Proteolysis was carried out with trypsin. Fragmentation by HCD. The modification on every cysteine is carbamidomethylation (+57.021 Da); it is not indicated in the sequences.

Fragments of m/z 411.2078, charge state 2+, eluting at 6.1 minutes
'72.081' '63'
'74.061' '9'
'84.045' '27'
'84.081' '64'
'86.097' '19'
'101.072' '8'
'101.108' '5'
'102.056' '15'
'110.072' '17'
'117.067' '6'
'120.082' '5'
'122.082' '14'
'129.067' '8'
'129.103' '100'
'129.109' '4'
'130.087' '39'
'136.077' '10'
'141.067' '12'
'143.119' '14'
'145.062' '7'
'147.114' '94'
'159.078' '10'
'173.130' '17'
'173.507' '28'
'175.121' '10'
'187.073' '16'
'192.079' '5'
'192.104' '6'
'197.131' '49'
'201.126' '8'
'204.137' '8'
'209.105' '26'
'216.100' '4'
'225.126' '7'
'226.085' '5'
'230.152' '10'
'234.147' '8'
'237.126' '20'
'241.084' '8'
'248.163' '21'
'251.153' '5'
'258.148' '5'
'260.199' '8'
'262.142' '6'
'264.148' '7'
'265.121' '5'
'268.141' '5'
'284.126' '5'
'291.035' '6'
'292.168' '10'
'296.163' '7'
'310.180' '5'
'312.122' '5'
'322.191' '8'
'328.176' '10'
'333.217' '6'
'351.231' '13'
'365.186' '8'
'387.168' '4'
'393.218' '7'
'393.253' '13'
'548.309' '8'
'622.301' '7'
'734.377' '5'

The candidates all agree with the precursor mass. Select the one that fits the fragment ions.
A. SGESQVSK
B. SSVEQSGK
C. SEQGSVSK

A, namely SGESQVSK. Series b and y, matched ions: 6 for A, 3 for B and 4 for C.

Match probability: 99%
Assignments: y1 147.11; y2 234.15; y3 333.22; y5 548.31; y7 734.38; b2 145.06; y1-H2O 129.10; y1-NH3 130.09; a2 117.07; V immonium 72.08; E-H2O immonium 84.05; K-NH3 immonium 84.08; Q immonium 101.07; K immonium 101.11; E immonium 102.06